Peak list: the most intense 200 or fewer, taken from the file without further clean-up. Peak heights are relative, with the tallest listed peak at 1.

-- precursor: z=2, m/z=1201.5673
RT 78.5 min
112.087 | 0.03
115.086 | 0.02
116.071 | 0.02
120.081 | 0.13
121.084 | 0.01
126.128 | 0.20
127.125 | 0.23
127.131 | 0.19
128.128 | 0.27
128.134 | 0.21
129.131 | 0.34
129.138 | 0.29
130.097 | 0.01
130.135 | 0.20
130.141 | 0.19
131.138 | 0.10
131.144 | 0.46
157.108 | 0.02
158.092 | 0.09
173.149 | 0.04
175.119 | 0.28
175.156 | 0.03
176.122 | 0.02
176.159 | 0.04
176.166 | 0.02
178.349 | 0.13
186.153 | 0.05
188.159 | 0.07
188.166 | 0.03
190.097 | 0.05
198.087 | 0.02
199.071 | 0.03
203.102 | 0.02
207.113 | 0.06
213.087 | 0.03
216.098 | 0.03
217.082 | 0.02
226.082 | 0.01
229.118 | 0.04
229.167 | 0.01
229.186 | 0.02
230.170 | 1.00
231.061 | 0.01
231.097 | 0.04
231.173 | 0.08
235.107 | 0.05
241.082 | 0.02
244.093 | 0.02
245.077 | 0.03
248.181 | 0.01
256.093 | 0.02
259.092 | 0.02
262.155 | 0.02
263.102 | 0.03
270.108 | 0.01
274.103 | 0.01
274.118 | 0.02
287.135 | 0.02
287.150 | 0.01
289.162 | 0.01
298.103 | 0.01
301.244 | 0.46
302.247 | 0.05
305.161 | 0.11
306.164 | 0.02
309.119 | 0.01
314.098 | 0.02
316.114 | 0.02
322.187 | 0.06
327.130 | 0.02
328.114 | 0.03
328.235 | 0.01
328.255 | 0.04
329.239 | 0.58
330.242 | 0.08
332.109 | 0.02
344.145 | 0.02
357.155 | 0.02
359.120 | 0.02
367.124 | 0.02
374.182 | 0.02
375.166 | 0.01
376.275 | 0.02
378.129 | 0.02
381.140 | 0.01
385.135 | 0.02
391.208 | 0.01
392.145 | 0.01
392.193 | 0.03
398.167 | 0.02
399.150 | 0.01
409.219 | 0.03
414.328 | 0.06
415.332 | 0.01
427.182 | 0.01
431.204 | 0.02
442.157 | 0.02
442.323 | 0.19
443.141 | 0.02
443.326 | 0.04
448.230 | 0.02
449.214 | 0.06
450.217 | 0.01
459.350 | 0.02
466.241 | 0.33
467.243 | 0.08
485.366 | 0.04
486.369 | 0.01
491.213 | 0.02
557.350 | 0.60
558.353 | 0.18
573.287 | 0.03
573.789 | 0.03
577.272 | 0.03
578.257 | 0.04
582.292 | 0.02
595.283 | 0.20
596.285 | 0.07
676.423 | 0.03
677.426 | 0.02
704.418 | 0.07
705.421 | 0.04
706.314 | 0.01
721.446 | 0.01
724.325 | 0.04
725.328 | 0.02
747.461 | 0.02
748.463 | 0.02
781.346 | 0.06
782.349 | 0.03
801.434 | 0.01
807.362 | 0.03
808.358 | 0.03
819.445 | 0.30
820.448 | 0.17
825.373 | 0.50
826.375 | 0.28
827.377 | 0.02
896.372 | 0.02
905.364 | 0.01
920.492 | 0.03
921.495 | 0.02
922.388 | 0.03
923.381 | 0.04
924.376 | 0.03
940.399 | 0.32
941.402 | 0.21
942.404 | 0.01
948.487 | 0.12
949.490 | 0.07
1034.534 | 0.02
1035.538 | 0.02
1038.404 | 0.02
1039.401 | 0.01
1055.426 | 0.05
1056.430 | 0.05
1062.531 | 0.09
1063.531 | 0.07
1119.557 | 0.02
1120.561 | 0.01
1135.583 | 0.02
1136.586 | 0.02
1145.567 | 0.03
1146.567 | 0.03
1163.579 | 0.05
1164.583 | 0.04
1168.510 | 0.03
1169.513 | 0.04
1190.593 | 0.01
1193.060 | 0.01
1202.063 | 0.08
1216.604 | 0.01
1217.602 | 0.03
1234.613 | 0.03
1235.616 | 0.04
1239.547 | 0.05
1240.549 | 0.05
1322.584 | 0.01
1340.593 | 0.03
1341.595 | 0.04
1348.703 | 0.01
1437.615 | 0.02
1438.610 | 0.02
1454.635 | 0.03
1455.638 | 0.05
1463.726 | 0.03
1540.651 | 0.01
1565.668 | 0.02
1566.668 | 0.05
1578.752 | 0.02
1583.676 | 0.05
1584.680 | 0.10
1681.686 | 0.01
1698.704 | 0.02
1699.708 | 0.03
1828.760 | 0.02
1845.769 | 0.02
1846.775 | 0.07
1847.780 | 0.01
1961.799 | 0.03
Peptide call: (tmt)-VIDFDENTALDDTEEGSFR
Confidence: fairly high
Mods: a TMT 6/10/11-plex tag on the N-terminus; Theoretical neutral mass: 2401.1124 Da; Intensity explained: 86%; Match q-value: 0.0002; Neutral mass: 2401.120 Da; Order taken from the database: none
Fragment assignments: 112.087 [R-NH3 immonium], 120.081 [F immonium], 121.084 [F immonium isotope], 126.128 [tag reporter], 127.125 [tag reporter], 127.131 [tag reporter], 128.128 [tag reporter], 128.134 [tag reporter], 129.131 [tag reporter], 129.138 [tag reporter], 130.135 [tag reporter], 130.141 [tag reporter], 131.138 [tag reporter], 131.144 [tag reporter], 157.108 [y1-H2O+], 158.092 [y1-NH3+], 175.119 [y1+], 176.122 [y1+ isotope], 198.087 [internal NT-H2O], 199.071 [internal DT-H2O], 203.102 [internal TE-CO], 207.113 [internal SF-CO], 213.087 [internal TE-H2O], 216.098 [internal NT], 217.082 [internal DT], 226.082 [internal EN-H2O], 229.118 [internal ID], 230.170 [cleaved tag], 231.061 [internal DD], 231.097 [internal TE], 231.173 [cleaved tag isotope], 235.107 [internal SF], 241.082 [internal EE-H2O], 244.093 [internal EN], 245.077 [internal DE], 256.093 [internal EGS-H2O], 259.092 [internal EE], 263.102 [internal DF], 274.103 [internal EGS], 287.135 [internal NTA], 298.103 [internal EEG-H2O], 301.244 [a1+], 302.247 [a1+ isotope], 305.161 [y2-NH3+], 306.164 [y2-NH3+ isotope], 314.098 [internal DDT-H2O], 316.114 [internal EEG], 322.187 [y2+], 329.239 [b1+], 330.242 [b1+ isotope], 332.109 [internal DDT], 344.145 [internal LDD], 359.120 [internal DEN], 378.129 [internal DFD], 391.208 [y3-H2O+], 392.145 [internal FDE], 392.193 [y3-NH3+], 409.219 [y3+], 414.328 [a2+], 415.332 [a2+ isotope], 442.323 [b2+], 443.326 [b2+ isotope], 448.230 [y4-H2O+], 449.214 [y4-NH3+], 450.217 [y4-NH3+ isotope], 466.241 [y4+], 467.243 [y4+ isotope], 491.213 [internal IDFD], 557.350 [b3+], 558.353 [b3+ isotope], 577.272 [y5-H2O+], 578.257 [y5-NH3+], 595.283 [y5+], 596.285 [y5+ isotope], 676.423 [a4+], 677.426 [a4+ isotope], 704.418 [b4+], 705.421 [b4+ isotope], 706.314 [y6-H2O+], 724.325 [y6+], 725.328 [y6+ isotope], 801.434 [b5-H2O+], 807.362 [y7-H2O+], 808.358 [y7-H2O+ isotope], 819.445 [b5+], 820.448 [b5+ isotope], 825.373 [y7+], 826.375 [y7+ isotope], 827.377 [y7+ 2nd isotope], 920.492 [a6+], 921.495 [a6+ isotope], 922.388 [y8-H2O+], 940.399 [y8+], 941.402 [y8+ isotope], 942.404 [y8+ 2nd isotope], 948.487 [b6+], 949.490 [b6+ isotope], 1034.534 [a7+], 1035.538 [a7+ isotope], 1038.404 [y9-NH3+], 1039.401 [y9-NH3+ isotope], 1055.426 [y9+], 1056.430 [y9+ isotope], 1062.531 [b7+], 1063.531 [b7+ isotope], 1135.583 [a8+], 1136.586 [a8+ isotope], 1145.567 [b8-H2O+], 1146.567 [b8-H2O+ isotope], 1163.579 [b8+], 1164.583 [b8+ isotope], 1168.510 [y10+], 1169.513 [y10+ isotope], 1193.060 [prec-NH3++], 1216.604 [b9-H2O+], 1234.613 [b9+], 1235.616 [b9+ isotope], 1239.547 [y11+], 1240.549 [y11+ isotope], 1322.584 [y12-H2O+], 1340.593 [y12+], 1341.595 [y12+ isotope], 1437.615 [y13-NH3+], 1438.610 [y13-NH3+ isotope], 1454.635 [y13+], 1455.638 [y13+ isotope], 1565.668 [y14-H2O+], 1583.676 [y14+], 1681.686 [y15-NH3+], 1698.704 [y15+], 1699.708 [y15+ isotope], 1828.760 [y16-NH3+], 1845.769 [y16+]

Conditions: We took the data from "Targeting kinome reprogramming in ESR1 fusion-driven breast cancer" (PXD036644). Organisms in this study: Homo sapiens and Mus musculus. Sample details: material: patient-derived xenograft tumor; clinical group: ER-positive breast cancer; fraction: 05. The peptides result from digestion with trypsin. Recorded with HCD fragmentation (instrument: LTQ Orbitrap).